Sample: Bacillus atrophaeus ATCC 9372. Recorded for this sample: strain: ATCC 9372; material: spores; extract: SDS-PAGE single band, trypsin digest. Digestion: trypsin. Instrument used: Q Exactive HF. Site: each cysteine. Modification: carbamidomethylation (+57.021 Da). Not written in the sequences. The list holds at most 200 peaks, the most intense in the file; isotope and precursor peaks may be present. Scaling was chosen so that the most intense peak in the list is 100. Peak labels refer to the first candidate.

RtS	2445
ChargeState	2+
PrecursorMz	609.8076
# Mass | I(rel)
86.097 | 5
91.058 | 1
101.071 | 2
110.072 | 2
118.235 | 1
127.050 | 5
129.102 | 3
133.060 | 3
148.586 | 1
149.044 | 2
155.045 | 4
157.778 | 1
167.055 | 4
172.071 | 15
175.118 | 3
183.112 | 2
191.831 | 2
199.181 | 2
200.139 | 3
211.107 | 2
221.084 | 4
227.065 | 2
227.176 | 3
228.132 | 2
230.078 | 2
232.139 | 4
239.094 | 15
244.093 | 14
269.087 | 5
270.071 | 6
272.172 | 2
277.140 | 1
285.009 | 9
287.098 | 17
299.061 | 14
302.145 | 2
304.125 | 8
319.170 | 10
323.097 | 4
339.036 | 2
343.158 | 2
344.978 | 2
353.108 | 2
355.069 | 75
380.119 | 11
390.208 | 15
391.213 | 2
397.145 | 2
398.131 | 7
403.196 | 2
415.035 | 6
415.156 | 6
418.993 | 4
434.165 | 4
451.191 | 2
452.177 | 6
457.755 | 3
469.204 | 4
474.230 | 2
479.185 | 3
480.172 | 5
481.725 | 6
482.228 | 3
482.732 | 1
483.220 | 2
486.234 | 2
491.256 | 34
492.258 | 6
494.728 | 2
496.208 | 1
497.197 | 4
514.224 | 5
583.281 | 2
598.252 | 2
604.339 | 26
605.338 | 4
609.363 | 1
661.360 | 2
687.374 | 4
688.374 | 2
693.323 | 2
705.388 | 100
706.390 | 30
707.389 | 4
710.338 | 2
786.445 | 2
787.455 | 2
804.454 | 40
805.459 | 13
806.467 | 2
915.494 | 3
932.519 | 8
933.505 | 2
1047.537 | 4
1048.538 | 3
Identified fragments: 175.118 (y1 +R), 232.139 (y2 +G), 319.170 (y3 +S), 390.208 (y4 +A), 491.256 (y5 +T), 604.339 (y6 +L), 705.388 (y7 +T), 804.454 (y8 +V), 932.519 (y9 +Q), 1047.537 (y10 +D), 172.071 (b2 +GN), 287.098 (b3 +D), 415.156 (b4 +Q), 514.224 (b5 +V), 302.145 (y3-NH3), 474.230 (y5-NH3), 687.374 (y7-H2O), 786.445 (y8-H2O), 915.494 (y9-NH3), 457.755 (y9-H2O 2+), 155.045 (b2-NH3), 269.087 (b3-H2O), 270.071 (b3-NH3), 397.145 (b4-H2O), 398.131 (b4-NH3), 496.208 (b5-H2O), 497.197 (b5-NH3), 710.338 (b7-H2O), 200.139 (QV-CO internal), 228.132 (QV internal), 230.078 (ND internal), 244.093 (DQ internal), 343.158 (DQV internal), 86.097 (Imm-L/I), 101.071 (Imm-Q), 391.213 (y4 iso1), 492.258 (y5 iso1), 605.338 (y6 iso1), 688.374 (y7-H2O iso1), 706.390 (y7 iso1), 707.389 (y7 iso2), 787.455 (y8-H2O iso1), 805.459 (y8 iso1), 806.467 (y8 iso2), 1048.538 (y10 iso1)
Possible identities:
#1 GNDQVTLTASGR: 99%
Mods: none | Bonds covered: 10 of 11 | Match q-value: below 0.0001 | From protein: Bifunctional cytochrome P450/NADPH--P450 reductase (BATR1942_01195, A0ABN3Z921) | Location: 734-745 | Organism: Bacillus atrophaeus